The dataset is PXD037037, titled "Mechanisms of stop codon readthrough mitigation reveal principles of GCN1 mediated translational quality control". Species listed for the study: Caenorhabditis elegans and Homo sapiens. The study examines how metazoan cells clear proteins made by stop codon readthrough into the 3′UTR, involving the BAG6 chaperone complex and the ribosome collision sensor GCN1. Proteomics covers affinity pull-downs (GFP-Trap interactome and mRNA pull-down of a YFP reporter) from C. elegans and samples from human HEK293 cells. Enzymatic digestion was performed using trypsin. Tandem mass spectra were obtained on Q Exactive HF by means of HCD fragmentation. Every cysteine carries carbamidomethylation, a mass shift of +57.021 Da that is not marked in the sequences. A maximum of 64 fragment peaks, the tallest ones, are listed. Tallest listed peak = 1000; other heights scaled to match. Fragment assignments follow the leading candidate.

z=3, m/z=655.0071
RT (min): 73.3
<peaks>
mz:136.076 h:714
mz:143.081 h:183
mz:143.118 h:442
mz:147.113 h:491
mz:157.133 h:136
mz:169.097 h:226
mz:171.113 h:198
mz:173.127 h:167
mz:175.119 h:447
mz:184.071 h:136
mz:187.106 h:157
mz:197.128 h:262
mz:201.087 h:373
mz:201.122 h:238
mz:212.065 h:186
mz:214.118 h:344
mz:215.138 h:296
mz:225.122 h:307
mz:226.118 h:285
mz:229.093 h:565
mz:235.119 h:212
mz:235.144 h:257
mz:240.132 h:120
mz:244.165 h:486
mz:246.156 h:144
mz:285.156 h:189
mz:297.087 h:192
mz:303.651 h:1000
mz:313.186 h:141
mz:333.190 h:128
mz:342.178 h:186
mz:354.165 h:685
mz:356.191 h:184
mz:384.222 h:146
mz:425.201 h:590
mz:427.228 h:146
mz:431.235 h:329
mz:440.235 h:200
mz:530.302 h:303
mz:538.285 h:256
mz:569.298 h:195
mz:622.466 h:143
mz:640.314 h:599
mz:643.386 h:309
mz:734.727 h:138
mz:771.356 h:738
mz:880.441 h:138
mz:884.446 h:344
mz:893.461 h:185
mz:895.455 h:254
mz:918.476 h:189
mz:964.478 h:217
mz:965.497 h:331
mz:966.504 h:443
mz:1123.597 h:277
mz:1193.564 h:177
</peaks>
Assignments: {"143.081": "b2", "147.113": "y1", "214.118": "b3", "244.165": "y2", "313.186": "b4", "384.222": "b5", "1123.597": "y10"}
Sequence: AAAVAAAGAGEPQSPDELLPK
Match confidence: probable, 90%
Elemental formula: C85H139N23O30
Calculated mass: 1962.0058 Da
Intensity explained: 12%
Bond coverage: 7 of 20
From protein: Mitochondrial import receptor subunit TOM22 homolog (TOMM22, Q9NS69)
Residues: 2-22
Organism: Homo sapiens
Neutral mass: 1961.999 Da
Order not shown by the fragments: A6-E11, P12-L19